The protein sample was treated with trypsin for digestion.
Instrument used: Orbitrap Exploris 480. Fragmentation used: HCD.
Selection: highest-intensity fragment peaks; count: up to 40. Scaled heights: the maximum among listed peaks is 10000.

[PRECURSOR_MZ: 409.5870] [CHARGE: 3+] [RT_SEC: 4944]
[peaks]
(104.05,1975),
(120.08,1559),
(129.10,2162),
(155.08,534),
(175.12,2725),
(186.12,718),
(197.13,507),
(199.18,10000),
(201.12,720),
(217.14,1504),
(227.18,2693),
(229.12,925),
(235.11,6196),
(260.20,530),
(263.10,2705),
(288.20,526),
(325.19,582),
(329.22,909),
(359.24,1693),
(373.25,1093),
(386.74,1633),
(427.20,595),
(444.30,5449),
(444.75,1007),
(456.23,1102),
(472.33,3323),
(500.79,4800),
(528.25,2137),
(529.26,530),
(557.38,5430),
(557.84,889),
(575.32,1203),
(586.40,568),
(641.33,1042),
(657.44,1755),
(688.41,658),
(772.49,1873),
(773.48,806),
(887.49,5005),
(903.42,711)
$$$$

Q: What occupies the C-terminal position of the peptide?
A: That is arginine (R).

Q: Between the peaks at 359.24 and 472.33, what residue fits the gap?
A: The gap equals 113.09 and corresponds to leucine or isoleucine (L/I), which has a residue mass of 113.08.

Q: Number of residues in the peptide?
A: Residue count: 11.

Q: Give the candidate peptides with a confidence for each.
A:
  LLIDDGKLALR (near certain)

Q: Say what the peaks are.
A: 175.12 = y1, 288.20 = y2, 359.24 = y3, 472.33 = y4, 657.44 = y6, 329.22 = y6++, 386.74 = y7++, 887.49 = y8, 500.79 = y9++, 227.18 = b2, 199.18 = a2, 186.12 = int. GK, 201.12 = int. ID-CO, 229.12 = int. ID

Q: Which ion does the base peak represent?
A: The signal at m/z 199.18 corresponds to a2, namely the first 2 residues (LL), charge 1+, minus CO.